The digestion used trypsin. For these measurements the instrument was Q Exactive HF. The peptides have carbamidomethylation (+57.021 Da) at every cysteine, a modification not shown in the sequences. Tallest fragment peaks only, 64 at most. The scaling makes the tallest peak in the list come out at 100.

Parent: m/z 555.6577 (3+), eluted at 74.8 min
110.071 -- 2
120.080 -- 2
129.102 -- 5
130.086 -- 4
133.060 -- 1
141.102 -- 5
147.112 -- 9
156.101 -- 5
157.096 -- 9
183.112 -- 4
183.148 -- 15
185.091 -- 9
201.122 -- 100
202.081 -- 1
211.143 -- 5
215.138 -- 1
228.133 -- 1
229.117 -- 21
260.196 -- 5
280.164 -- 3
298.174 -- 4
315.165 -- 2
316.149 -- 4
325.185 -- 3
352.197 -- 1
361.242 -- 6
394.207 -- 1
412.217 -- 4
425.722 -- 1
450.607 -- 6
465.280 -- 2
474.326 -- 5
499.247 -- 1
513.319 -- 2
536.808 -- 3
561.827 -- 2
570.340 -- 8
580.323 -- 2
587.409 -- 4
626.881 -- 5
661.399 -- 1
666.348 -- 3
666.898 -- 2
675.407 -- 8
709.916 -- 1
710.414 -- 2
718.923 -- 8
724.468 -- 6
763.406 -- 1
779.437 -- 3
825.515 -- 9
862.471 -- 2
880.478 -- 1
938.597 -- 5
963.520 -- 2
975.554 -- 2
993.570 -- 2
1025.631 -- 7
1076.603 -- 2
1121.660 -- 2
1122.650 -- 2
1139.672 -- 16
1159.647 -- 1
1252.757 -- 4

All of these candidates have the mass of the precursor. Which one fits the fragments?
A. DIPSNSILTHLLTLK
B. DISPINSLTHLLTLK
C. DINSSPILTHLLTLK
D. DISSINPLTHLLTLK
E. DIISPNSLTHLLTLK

Answer: B
The counts of b and y ions that match are 12 for A, 18 for B, 10 for C, 12 for D and 14 for E.

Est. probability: 99%
Ions assigned: y1 = 147.112, y2 = 260.196, y3 = 361.242, y4 = 474.326, y5 = 587.409, y6 = 724.468, y7 = 825.515, y8 = 938.597, y9 = 1025.631, y9++ = 513.319, y10 = 1139.672, y10++ = 570.340, y11 = 1252.757, y11++ = 626.881, y12++ = 675.407, y12+++ = 450.607, y13++ = 718.923, b2 = 229.117, b3 = 316.149, y1-H2O = 129.102, y1-NH3 = 130.086, y10-H2O = 1121.660, y10-NH3 = 1122.650, y10-NH3++ = 561.827, y12-NH3++ = 666.898, y13-H2O++ = 709.916, y13-NH3++ = 710.414, a2 = 201.122, SP-CO internal = 157.096, PI-CO internal = 183.148, SP internal = 185.091, NS internal = 202.081, PI internal = 211.143, LT internal = 215.138, IN internal = 228.133, ISP-H2O internal = 280.164, ISP internal = 298.174, INS internal = 315.165, PIN internal = 325.185, LTH internal = 352.197, SPIN internal = 412.217, LTHL internal = 465.280, immonium H = 110.071